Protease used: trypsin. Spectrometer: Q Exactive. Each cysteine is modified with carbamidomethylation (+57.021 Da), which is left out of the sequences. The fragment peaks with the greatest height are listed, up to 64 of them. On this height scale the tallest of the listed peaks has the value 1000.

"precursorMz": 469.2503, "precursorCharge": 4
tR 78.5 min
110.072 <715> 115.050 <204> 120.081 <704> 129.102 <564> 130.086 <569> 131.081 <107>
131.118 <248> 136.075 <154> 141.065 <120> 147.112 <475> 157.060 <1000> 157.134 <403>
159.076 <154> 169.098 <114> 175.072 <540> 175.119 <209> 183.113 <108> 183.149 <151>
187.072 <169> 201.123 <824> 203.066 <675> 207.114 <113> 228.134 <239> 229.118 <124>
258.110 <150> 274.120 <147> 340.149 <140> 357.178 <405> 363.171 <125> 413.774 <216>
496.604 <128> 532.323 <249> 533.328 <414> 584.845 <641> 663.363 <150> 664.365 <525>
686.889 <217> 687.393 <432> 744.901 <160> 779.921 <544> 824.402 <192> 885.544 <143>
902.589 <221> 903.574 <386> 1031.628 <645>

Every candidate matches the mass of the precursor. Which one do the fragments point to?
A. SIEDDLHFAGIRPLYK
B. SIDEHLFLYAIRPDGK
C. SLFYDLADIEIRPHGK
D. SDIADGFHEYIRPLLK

D; SDIADGFHEYIRPLLK. Looking at matched b and y ions, we get 2 for A, 3 for B, 2 for C and 8 for D.

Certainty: 99%
Peak labels: 201.123 [int. DI-CO]; 110.072 [immonium H]; 120.081 [immonium F]; 203.066 [b2]; 1031.628 [y8]; 584.845 [y9++]; 130.086 [y1-NH3]; 129.102 [y1-H2O]; 779.921 [y13++]; 175.072 [a2]; 147.112 [y1]; 357.178 [int. IADG]; 902.589 [y7]; 686.889 [y11++]; 187.072 [int. AD]; 136.075 [immonium Y]; 159.076 [int. AD-CO]; 496.604 [y12+++]; 229.118 [int. DI]